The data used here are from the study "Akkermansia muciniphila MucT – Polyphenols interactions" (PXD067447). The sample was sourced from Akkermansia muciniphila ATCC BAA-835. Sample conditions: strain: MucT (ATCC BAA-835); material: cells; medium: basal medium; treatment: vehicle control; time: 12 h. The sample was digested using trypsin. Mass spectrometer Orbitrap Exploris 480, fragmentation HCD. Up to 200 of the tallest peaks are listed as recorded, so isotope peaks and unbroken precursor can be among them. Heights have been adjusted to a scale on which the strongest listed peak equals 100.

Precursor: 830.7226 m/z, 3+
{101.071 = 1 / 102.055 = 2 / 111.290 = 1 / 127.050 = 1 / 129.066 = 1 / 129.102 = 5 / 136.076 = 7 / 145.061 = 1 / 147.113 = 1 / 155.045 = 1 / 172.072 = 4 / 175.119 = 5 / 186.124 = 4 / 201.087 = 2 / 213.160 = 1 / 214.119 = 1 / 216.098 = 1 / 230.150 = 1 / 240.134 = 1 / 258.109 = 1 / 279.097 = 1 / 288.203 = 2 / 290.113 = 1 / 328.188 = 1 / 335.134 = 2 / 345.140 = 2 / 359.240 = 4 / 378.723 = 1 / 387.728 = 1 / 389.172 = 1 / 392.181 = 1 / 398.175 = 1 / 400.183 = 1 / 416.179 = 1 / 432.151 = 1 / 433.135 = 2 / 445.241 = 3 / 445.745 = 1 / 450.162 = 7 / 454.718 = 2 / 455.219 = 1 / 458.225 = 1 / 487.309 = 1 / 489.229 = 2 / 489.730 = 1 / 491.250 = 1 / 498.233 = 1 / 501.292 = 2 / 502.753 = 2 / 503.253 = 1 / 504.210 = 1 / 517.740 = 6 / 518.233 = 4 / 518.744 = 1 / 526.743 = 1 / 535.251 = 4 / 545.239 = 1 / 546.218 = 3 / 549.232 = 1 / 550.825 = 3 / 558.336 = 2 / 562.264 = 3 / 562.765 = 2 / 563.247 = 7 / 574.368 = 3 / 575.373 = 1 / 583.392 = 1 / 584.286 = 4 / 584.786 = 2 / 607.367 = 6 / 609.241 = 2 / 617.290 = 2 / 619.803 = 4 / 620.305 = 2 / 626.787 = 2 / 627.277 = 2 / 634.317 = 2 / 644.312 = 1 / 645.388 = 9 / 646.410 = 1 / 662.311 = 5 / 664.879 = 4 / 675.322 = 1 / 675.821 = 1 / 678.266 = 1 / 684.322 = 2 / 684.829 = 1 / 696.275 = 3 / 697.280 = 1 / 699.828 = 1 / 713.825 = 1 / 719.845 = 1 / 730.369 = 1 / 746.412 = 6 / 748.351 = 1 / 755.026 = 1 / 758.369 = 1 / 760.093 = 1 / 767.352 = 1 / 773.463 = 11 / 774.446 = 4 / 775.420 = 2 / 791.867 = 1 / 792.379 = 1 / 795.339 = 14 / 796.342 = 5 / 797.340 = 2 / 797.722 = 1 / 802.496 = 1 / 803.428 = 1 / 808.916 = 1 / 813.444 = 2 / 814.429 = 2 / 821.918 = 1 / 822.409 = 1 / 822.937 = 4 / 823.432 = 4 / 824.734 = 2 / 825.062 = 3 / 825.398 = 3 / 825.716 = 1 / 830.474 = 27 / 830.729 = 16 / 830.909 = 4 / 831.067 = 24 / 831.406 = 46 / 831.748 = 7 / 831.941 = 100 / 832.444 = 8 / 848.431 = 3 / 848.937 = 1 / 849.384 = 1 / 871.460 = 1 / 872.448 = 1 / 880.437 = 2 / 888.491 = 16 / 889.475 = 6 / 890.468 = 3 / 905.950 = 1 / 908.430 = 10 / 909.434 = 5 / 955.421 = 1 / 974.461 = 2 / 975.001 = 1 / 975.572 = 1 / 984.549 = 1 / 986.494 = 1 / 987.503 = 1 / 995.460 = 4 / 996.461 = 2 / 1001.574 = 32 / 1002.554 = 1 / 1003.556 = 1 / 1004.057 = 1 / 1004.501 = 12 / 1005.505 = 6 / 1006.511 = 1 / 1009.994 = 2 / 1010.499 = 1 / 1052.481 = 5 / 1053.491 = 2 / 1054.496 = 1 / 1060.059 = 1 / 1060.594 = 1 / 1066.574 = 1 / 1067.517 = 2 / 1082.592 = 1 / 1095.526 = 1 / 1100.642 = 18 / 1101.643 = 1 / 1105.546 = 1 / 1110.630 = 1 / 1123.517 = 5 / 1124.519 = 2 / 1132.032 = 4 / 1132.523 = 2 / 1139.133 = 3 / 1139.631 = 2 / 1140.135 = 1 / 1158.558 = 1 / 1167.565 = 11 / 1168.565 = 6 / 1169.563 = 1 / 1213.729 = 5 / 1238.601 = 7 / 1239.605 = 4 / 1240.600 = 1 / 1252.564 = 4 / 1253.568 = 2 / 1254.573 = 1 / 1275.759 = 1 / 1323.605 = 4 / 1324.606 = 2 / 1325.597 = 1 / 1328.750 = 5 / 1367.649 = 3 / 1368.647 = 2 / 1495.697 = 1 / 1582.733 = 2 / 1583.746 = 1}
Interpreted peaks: 101.07 = internal GA-CO | 102.06 = imm. E | 127.05 = internal SG-H2O | 129.07 = internal GA | 136.08 = imm. Y | 145.06 = internal SG | 175.12 = y1 | 201.09 = internal AE | 213.16 = internal VI | 216.10 = internal SGA | 258.11 = internal GAE | 279.10 = internal YD | 288.20 = y2 | 345.14 = internal SGAE | 359.24 = y3 | 378.72 = y7-H2O 2+ | 387.73 = y7 2+ | 389.17 = b6-H2O 2+ | 398.18 = b6 2+ | 445.24 = y8 2+ | 445.75 = y8 2+ M+1 | 454.72 = b7 2+ | 455.22 = b7 2+ M+1 | 489.23 = b8-H2O 2+ | 489.73 = b8-H2O 2+ M+1 | 498.23 = b8 2+ | 502.75 = y9 2+ | 503.25 = y9 2+ M+1 | 517.74 = b9-H2O 2+ | 518.23 = b9-NH3 2+ | 526.74 = b9 2+ | 562.26 = b10 2+ | 562.77 = b10 2+ M+1 | 574.37 = y5 | 575.37 = y5 M+1 | 584.29 = y10 2+ | 584.79 = y10 2+ M+1 | 609.24 = b4 | 619.80 = y11 2+ | 620.31 = y11 2+ M+1 | 626.79 = b11 2+ | 662.31 = b12 2+ | 675.32 = y12-H2O 2+ | 675.82 = y12-H2O 2+ M+1 | 678.27 = b5-H2O | 684.32 = y12 2+ | 684.83 = y12 2+ M+1 | 696.28 = b5 | 697.28 = b5 M+1 | 719.85 = y13 2+ | 748.35 = y14 2+ | 767.35 = a6 | 774.45 = y7 | 791.87 = y15 2+ | 795.34 = b6 | 796.34 = b6 M+1 | 797.34 = b6 M+2 | 871.46 = y8-H2O | 872.45 = y8-NH3 | 880.44 = a7 | 889.48 = y8 | 908.43 = b7 | 909.43 = b7 M+1 | 986.49 = y9-H2O | 995.46 = b8 | 996.46 = b8 M+1 | 1004.50 = y9 | 1005.51 = y9 M+1 | 1006.51 = y9 M+2 | 1052.48 = b9 | 1053.49 = b9 M+1 | 1054.50 = b9 M+2 | 1095.53 = a10 | 1123.52 = b10 | 1124.52 = b10 M+1 | 1167.57 = y10 | 1168.57 = y10 M+1 | 1169.56 = y10 M+2 | 1238.60 = y11 | 1239.61 = y11 M+1 | 1240.60 = y11 M+2 | 1252.56 = b11 | 1253.57 = b11 M+1 | 1254.57 = b11 M+2 | 1323.61 = b12 | 1324.61 = b12 M+1 | 1367.65 = y12 | 1368.65 = y12 M+1 | 1495.70 = y14 | 1582.73 = y15 | 1583.75 = y15 M+1
Match: RYC[Propionamide]DSVISGAEAYDDEASKALR [0.70]; other [0.30]